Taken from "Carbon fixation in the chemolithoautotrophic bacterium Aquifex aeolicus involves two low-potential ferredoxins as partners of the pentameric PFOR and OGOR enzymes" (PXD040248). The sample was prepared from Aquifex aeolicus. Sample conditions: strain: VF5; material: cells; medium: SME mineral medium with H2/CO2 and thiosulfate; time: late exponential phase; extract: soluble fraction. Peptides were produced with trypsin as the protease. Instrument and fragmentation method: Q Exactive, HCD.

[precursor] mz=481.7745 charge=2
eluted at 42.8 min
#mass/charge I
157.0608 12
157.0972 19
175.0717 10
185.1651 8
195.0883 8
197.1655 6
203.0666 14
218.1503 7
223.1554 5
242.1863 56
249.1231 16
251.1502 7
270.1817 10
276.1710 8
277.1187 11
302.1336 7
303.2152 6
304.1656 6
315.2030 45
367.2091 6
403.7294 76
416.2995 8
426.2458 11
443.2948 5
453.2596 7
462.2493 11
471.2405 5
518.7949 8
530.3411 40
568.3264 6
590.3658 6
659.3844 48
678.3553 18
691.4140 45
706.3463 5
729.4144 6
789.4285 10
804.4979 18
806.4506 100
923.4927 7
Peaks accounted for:
- 303.2152: y2 +RK
- 416.2995: y3 +I
- 530.3411: y4 +N
- 659.3844: y5 +E
- 806.4506: y6 +F
- 403.7294: y6^2+
- 453.2596: y7^2+ +V
- 157.0972: b2 +GV
- 304.1656: b3 +F
- 789.4285: y6-17
- 276.1710: a3
- 249.1231: int FE-28
- 277.1187: int FE
Suggested sequence: GVFENIRK (very strong)
Formula: C43H71N13O12
Monoisotopic mass: 961.5345 Da
Error: -0.1 ppm
Share of listed intensity explained: 50%
Backbone bonds with an ion: 6 of 7
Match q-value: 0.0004
From protein: Bifunctional NAD(P)H-hydrate repair enzyme Nnr (nnr, O67377)
Precursor neutral mass: 961.534 Da